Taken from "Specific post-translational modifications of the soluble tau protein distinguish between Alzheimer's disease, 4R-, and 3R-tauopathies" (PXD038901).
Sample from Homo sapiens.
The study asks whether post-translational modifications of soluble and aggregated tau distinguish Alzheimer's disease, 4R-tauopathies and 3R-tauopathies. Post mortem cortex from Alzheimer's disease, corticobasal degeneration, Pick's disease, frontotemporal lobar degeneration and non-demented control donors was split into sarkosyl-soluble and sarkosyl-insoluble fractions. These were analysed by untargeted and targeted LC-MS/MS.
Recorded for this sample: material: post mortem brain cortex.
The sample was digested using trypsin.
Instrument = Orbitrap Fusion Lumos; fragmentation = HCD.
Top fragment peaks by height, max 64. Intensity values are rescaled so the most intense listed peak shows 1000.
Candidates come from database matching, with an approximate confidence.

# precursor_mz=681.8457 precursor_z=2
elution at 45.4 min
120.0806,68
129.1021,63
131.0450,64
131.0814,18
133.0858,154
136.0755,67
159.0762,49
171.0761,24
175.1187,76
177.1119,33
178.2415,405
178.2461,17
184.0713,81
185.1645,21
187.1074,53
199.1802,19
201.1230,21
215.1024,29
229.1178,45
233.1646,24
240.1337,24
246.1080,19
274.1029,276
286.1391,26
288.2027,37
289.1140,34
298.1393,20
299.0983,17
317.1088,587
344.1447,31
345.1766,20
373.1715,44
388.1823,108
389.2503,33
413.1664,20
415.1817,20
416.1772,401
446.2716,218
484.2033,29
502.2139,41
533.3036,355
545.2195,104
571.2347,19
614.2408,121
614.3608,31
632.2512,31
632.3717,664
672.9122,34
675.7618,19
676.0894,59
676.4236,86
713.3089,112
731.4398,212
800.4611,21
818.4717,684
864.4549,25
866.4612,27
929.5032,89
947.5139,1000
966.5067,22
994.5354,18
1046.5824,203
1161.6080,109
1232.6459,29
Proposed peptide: [Carbamyl]-SADVESVVSGTLR
Probability correct: 90%
Competing matches: none found
Mods: carbamylation on the N-terminus | Molecular formula: C55H95N17O23 | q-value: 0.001 | Protein: Delta-1-pyrroline-5-carboxylate dehydrogenase, mitochondrial (ALDH4A1, P30038) | Location: 326-338 | Species: Homo sapiens | Precursor neutral mass: 1361.677 Da
Annotated peaks:
| m/z | ion |
|---|---|
| 131.0450 | b1 |
| 131.0814 | int. GT-CO |
| 159.0762 | int. GT |
| 175.1187 | y1 |
| 184.0713 | b2-H2O |
| 187.1074 | int. SV |
| 201.1230 | int. VE-CO |
| 215.1024 | int. DV |
| 229.1178 | int. VE |
| 246.1080 | int. SGT |
| 286.1391 | int. ADV |
| 288.2027 | y2 |
| 289.1140 | a3 |
| 299.0983 | b3-H2O |
| 317.1088 | b3 |
| 344.1447 | int. DVE |
| 345.1766 | int. VSGT |
| 388.1823 | a4 |
| 389.2503 | y3 |
| 415.1817 | int. ADVE |
| 416.1772 | b4 |
| 446.2716 | y4 |
| 533.3036 | y5 |
| 545.2195 | b5 |
| 614.2408 | b6-H2O |
| 614.3608 | y6-H2O |
| 632.2512 | b6 |
| 632.3717 | y6 |
| 713.3089 | b7-H2O |
| 731.4398 | y7 |
| 800.4611 | y8-H2O |
| 818.4717 | y8 |
| 929.5032 | y9-H2O |
| 947.5139 | y9 |
| 1046.5824 | y10 |
| 1161.6080 | y11 |
| 1232.6459 | y12 |